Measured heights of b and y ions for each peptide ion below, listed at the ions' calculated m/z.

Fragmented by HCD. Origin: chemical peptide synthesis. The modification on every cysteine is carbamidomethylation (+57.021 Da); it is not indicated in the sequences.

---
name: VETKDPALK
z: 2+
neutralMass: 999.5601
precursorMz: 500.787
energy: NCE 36
m_z: [147.113,229.118,260.197,331.234,428.287,543.314,573.288,671.409,741.378,772.456,901.499]
i: [75,40,46,6,100,23,27,7,16,29,11]
ion: ["y1","b2","y2","y3","y4","y5","b5","y6","b7","y7","y8"]

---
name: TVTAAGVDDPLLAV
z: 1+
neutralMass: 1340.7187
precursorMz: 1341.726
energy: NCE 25
m_z: [302.171,302.207,373.208,444.245,501.267,512.344,600.335,627.371,715.362,742.398,830.389,898.488,927.442,969.525,1040.526,1153.610,1224.647]
i: [4,5,8,24,22,100,43,12,24,6,95,32,10,20,72,90,51]
ion: ["b3","y3","b4","b5","b6","y5","b7","y6","b8","y7","b9","y9","b10","y10","b11","b12","b13"]

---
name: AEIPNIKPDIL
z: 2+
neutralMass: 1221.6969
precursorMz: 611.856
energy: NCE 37
m_z: [132.102,201.087,245.186,314.171,455.274,457.266,525.267,585.361,638.351,698.445,812.488,909.540,978.525,1022.624]
i: [15,100,6,4,21,20,2,22,1,7,11,28,4,1]
ion: ["y1","b2","y2","b3","y8 2+","y4","b5","y5","b6","y6","y7","y8","b9","y9"]

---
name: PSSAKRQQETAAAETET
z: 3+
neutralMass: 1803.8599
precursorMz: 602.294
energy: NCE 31
m_z: [120.066,185.092,249.108,272.124,343.161,350.156,557.286,592.805,628.323,663.842,728.363,778.887,843.408,1113.565,1184.602]
i: [47,8,7,3,3,4,11,31,50,72,100,52,33,2,2]
ion: ["y1","b2","y2","b3","b4","y3","b10 2+","b11 2+","b12 2+","b13 2+","b14 2+","b15 2+","b16 2+","b10","b11"]

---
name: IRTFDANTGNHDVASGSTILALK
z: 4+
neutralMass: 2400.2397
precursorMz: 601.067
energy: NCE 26
m_z: [147.113,260.197,279.205,331.234,444.318,445.271,460.235,528.618,557.402,633.336,658.450,671.810,704.373,721.345,745.482,756.863,763.393,792.423,800.379,818.416,828.890,889.535,922.930,960.572]
i: [25,15,8,27,62,12,8,7,47,33,43,50,28,88,22,100,10,28,23,27,20,33,8,12]
ion: ["y1","y2","y5 2+","y3","y4","y9 2+","b8 2+","y16 3+","y5","b5","y6","b12 2+","b6","b13 2+","y7","b14 2+","y22 3+","y16 2+","b15 2+","b7","b16 2+","y9","b18 2+","y10"]

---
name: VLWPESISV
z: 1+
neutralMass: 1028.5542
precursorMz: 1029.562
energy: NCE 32
m_z: [205.118,213.160,405.234,625.334,631.330,712.366,817.409,825.451]
i: [12,12,5,3,100,9,35,5]
ion: ["y2","b2","y4","b5","y6","b6","y7","b7"]

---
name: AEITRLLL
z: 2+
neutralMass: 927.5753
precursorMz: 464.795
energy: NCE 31
m_z: [132.102,201.087,245.186,286.164,314.171,514.371,571.320,615.419,684.404,728.503,797.488,857.545]
i: [15,41,4,5,2,8,20,56,21,100,9,9]
ion: ["y1","b2","y2","b5 2+","b3","y4","b5","y5","b6","y6","b7","y7"]

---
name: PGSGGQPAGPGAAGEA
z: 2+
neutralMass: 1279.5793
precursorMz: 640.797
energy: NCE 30
m_z: [276.119,484.215,572.267,629.289,652.305,709.326,797.379,863.401,934.438,1005.475,1062.496]
i: [18,100,36,38,31,58,49,47,56,35,25]
ion: ["y3","b6","y7","y8","b8","b9","y10","b11","b12","b13","b14"]

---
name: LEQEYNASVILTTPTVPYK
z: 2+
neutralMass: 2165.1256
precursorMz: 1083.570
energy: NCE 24
m_z: [147.113,243.134,310.176,371.193,407.229,500.235,506.297,607.345,663.298,704.398,777.341,805.445,848.378,906.493,935.411,962.507,1019.577,1034.479,1132.661,1147.563,1231.730,1260.647,1318.762,1361.695,1389.799,1462.742,1503.842,1666.905,1759.911,1795.948]
i: [4,6,3,12,100,16,4,1,10,52,7,25,19,32,5,4,39,10,51,11,16,6,35,3,17,2,20,10,2,4]
ion: ["y1","b2","y2","b3","y3","b4","y4","y5","b5","y6","b6","y7","b7","y8","b8","y17 2+","y9","b9","y10","b10","y11","b11","y12","b12","y13","b13","y14","y15","b16","y16"]

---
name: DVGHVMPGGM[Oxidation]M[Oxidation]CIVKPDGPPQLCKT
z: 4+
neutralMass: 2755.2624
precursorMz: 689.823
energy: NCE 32
m_z: [120.066,215.103,248.160,320.150,368.676,373.697,397.187,408.191,409.183,422.223,425.697,450.734,499.215,508.251,521.275,538.278,556.774,572.733,587.289,620.821,636.301,639.292,649.334,652.748,655.308,670.356,674.316,706.667,709.290,736.345,746.387,750.347,758.824,793.366,806.913,843.439,850.388,880.431,900.461,957.422,997.423,1015.488,1112.541,1240.635]
i: [19,8,39,2,2,7,5,33,75,20,28,2,30,94,19,1,25,6,5,17,6,100,9,3,1,13,9,9,1,4,46,2,2,7,22,10,42,10,19,5,12,4,27,2]
ion: ["y1","b2","y2","b6 2+","b7 2+","y6 2+","b8 2+","y3","b4","y7 2+","b9 2+","y8 2+","b10 2+","b5","y4","y14 3+","y10 2+","b11 2+","y15 3+","y11 2+","y16 3+","b6","y5","b12 2+","y17 3+","y12 2+","y18 3+","y19 3+","b13 2+","b7","y6","y20 3+","b14 2+","b8","y14 2+","y7","b9","y15 2+","y8","b18 2+","b10","y9","y10","y11"]

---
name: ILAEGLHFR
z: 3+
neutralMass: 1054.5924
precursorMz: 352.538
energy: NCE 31
m_z: [175.119,227.175,230.127,286.669,315.180,322.187,379.701,415.219,459.246,471.761,572.330,629.352,758.394,829.432]
i: [25,8,33,7,29,39,15,30,61,3,11,100,55,34]
ion: ["y1","b2","y3 2+","y4 2+","y5 2+","y2","y6 2+","y7 2+","y3","y8 2+","y4","y5","y6","y7"]